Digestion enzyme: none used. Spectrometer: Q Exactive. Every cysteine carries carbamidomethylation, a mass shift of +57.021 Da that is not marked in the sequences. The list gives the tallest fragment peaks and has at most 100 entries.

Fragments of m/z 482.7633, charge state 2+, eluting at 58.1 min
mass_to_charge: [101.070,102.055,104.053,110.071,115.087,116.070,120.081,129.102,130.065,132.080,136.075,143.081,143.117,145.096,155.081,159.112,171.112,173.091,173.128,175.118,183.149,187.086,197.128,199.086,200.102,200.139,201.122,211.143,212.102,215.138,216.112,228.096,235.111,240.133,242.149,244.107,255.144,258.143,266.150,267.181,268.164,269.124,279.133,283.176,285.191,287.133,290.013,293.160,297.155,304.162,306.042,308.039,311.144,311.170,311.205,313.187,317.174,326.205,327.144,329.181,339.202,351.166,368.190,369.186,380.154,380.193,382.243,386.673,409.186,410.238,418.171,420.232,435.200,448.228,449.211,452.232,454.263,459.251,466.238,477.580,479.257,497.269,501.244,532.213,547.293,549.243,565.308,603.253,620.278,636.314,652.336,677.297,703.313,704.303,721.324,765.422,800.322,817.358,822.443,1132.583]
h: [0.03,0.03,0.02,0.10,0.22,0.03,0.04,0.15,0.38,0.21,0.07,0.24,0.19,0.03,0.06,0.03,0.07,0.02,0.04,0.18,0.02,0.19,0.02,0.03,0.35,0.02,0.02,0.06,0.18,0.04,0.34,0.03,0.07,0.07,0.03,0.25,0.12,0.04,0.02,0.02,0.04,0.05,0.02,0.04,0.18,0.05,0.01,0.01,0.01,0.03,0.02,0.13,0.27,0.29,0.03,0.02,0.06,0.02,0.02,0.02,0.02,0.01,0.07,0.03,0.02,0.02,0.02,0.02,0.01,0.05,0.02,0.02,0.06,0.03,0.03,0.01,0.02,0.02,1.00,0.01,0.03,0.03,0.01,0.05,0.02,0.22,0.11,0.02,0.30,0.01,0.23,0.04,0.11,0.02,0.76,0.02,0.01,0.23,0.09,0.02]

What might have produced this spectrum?
AAGLSVPNVH - 99%

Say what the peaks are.
110.071 [imm H]; 115.087 [a2]; 143.081 [b2]; 200.102 [b3]; 240.133 [int(GLS-H2O)]; 242.149 [int(AGL)]; 255.144 [y2]; 258.143 [int(GLS)]; 285.191 [a4]; 311.170 [int(VPN)]; 313.187 [b4]; 329.181 [int(AGLS)]; 369.186 [y3]; 410.238 [int(VPNV)]; 448.228 [y4-H2O]; 449.211 [y4-NH3]; 466.238 [y4]; 565.308 [y5]; 652.336 [y6]; 765.422 [y7]; 822.443 [y8]